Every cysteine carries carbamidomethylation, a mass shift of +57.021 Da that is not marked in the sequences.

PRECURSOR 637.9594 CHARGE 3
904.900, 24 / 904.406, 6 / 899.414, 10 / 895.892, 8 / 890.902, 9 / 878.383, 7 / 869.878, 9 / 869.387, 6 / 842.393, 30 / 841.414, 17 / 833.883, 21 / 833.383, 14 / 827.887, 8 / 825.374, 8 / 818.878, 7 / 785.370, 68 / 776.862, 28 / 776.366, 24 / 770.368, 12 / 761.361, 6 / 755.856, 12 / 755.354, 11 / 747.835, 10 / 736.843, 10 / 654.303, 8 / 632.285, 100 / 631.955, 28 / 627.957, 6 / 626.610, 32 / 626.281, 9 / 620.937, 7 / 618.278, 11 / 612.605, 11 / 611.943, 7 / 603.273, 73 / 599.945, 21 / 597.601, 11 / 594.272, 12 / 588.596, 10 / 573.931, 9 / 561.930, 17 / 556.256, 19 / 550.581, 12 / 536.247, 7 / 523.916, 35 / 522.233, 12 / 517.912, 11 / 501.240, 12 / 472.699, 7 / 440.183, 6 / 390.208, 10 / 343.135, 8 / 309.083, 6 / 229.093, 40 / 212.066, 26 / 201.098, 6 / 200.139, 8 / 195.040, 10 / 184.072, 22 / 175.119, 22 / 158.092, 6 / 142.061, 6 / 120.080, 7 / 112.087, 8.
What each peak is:
* 112.09 = Imm-R-NH3
* 120.08 = Imm-F
* 158.09 = y1-NH3
* 175.12 = y1
* 201.10 = a2
* 212.07 = b2-NH3
* 229.09 = b2
* 343.14 = b3
* 390.21 = y3
* 440.18 = b4
* 523.92 = y13^3
* 561.93 = y14^3
* 599.95 = y15^3
* 631.96 = prec-H2O^3
* 632.29 = prec-NH3^3
* 654.30 = y11-H2O^2
* 736.84 = y12^2
* 776.37 = y13-H2O^2
* 776.86 = y13-NH3^2
* 785.37 = y13^2
* 833.38 = y14-H2O^2
* 833.88 = y14-NH3^2
* 842.39 = y14^2
* 890.90 = y15-NH3^2
* 899.41 = y15^2
Sequence: NNNPFSFLVPPQESQR with a calcium ion in place of two protons (+37.947 Da) (unlocalised) - low, 40%
Measured neutral mass: 1910.856 Da

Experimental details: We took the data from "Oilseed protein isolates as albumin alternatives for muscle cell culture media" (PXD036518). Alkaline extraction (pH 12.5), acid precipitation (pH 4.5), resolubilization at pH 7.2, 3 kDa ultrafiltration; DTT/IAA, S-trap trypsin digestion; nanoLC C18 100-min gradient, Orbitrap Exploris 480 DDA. Enzyme used for proteolysis: trypsin. Mass spectrometer Orbitrap Exploris 480, fragmentation HCD.